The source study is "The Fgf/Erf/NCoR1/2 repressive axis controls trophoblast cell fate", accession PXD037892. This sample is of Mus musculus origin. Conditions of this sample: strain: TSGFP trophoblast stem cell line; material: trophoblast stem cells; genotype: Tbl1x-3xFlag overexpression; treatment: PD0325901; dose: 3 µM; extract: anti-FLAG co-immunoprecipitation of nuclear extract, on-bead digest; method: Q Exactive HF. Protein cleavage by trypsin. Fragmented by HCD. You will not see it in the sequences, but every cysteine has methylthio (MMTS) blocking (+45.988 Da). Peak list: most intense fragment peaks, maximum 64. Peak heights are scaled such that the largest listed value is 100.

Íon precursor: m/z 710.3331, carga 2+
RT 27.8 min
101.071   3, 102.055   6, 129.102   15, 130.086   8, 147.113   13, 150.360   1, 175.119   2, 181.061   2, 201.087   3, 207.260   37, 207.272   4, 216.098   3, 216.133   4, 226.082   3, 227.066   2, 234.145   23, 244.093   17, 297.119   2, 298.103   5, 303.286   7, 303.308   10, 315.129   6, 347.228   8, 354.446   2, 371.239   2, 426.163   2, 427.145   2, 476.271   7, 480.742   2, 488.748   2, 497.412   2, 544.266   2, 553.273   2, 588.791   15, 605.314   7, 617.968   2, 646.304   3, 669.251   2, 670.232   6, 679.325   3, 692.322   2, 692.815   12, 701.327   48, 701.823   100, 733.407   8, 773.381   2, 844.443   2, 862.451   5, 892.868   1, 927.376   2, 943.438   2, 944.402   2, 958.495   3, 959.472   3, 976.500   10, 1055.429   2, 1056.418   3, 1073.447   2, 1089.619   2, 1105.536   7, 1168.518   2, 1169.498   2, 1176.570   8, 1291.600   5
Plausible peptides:
1. QDAENEKEELSK (0.99)
Error: -0.6 ppm | Cleavages seen: 11 of 11 | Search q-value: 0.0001 | Measured neutral mass: 1418.652 Da
Matched peaks:
101.071   3 <a1>, 102.055   6 <immonium E>, 129.102   15 <y1-H2O>, 130.086   8 <y1-NH3>, 147.113   13 <y1>, 150.360   1 <unknown>, 175.119   2 <unknown>, 181.061   2 <unknown>, 201.087   3 <internal AE>, 207.260   37 <unknown>, 207.272   4 <unknown>, 216.098   3 <a2>, 216.133   4 <y2-H2O>, 226.082   3 <b2-H2O>, 227.066   2 <b2-NH3>, 234.145   23 <y2>, 244.093   17 <b2>, 297.119   2 <b3-H2O>, 298.103   5 <b3-NH3>, 303.286   7 <unknown>, 303.308   10 <unknown>, 315.129   6 <b3>, 347.228   8 <y3>, 354.446   2 <unknown>, 371.239   2 <unknown>, 426.163   2 <b4-H2O>, 427.145   2 <b4-NH3>, 476.271   7 <y4>, 480.742   2 <unknown>, 488.748   2 <y8 2+>, 497.412   2 <unknown>, 544.266   2 <y9-H2O 2+>, 553.273   2 <y9 2+>, 588.791   15 <y10 2+>, 605.314   7 <y5>, 617.968   2 <unknown>, 646.304   3 <y11 2+>, 669.251   2 <b6-H2O>, 670.232   6 <b6-NH3>, 679.325   3 <unknown>, 692.322   2 <unknown>, 692.815   12 <unknown>, 701.327   48 <parent-H2O 2+>, 701.823   100 <parent-NH3 2+>, 733.407   8 <y6>, 773.381   2 <unknown>, 844.443   2 <y7-H2O>, 862.451   5 <y7>, 892.868   1 <unknown>, 927.376   2 <b8-NH3>, 943.438   2 <unknown>, 944.402   2 <b8>, 958.495   3 <unknown>, 959.472   3 <y8-NH3>, 976.500   10 <y8>, 1055.429   2 <b9-H2O>, 1056.418   3 <b9-NH3>, 1073.447   2 <unknown>, 1089.619   2 <unknown>, 1105.536   7 <y9>, 1168.518   2 <b10-H2O>, 1169.498   2 <b10-NH3>, 1176.570   8 <y10>, 1291.600   5 <y11>